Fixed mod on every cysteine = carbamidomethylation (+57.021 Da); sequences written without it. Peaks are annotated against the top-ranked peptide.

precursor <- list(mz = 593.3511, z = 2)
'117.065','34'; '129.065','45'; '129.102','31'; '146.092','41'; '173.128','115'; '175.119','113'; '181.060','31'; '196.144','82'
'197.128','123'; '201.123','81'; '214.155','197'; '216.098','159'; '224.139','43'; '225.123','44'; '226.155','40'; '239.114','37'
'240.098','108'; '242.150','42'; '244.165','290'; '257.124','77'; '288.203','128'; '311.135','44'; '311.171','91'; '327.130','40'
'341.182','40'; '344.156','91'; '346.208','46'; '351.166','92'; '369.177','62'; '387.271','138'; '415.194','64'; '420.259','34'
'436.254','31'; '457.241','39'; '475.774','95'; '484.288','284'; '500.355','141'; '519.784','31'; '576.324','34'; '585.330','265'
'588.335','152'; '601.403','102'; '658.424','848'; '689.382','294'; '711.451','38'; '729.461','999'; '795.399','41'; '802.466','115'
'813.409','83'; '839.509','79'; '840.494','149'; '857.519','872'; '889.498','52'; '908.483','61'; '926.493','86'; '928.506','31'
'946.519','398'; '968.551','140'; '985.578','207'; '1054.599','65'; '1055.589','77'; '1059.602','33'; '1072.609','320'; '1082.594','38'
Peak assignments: 129.065 [internal-AG] | 173.128 [a2] | 175.119 [y1] | 201.123 [b2] | 216.098 [internal-SQ] | 257.124 [internal-QQ] | 288.203 [y2] | 311.171 [b3-H2O] | 344.156 [internal-SQQ] | 387.271 [y3] | 415.194 [internal-SQQA] | 420.259 [y8-H2O^2] | 457.241 [b4] | 484.288 [y9-H2O^2] | 500.355 [y4] | 601.403 [y5] | 658.424 [y6] | 711.451 [y7-H2O] | 729.461 [y7] | 839.509 [y8-H2O] | 840.494 [y8-NH3] | 857.519 [y8] | 968.551 [y9-NH3] | 985.578 [y9] | 1054.599 [y10-H2O] | 1055.589 [y10-NH3] | 1072.609 [y10]
Candidate: ISQQAGTLVLR
Probability correct: 0.99
PTMs: none
Chemical formula: C51H92N16O16
Monoisotopic mass: 1184.6877 Da
Precursor error: -0.1 ppm
Cleavages seen: 10 of 10
Source protein: VWFA domain-containing protein (Fjoh_2058, A5FI82)
Residues: 237-247
Probably mixed in: QIGSLTGSSLPK/2 at m/z 594.33, with 242.150 [b2] | 244.165 [y2] | 588.335 [y6] | 689.382 [y7] | 802.466 [y8] | 889.498 [y9] | 946.519 [y10] | 1059.602 [y11]

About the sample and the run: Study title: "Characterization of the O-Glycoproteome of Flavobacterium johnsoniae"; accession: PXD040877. Species sampled: Flavobacterium johnsoniae UW101. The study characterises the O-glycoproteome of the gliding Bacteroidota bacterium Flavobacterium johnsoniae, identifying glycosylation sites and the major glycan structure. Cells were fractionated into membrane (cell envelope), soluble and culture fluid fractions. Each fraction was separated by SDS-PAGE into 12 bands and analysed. Sample details: strain: UW101; extract: SDS-PAGE gel bands, trypsin digest. Proteolysis: trypsin. Instrument = Orbitrap Fusion Lumos.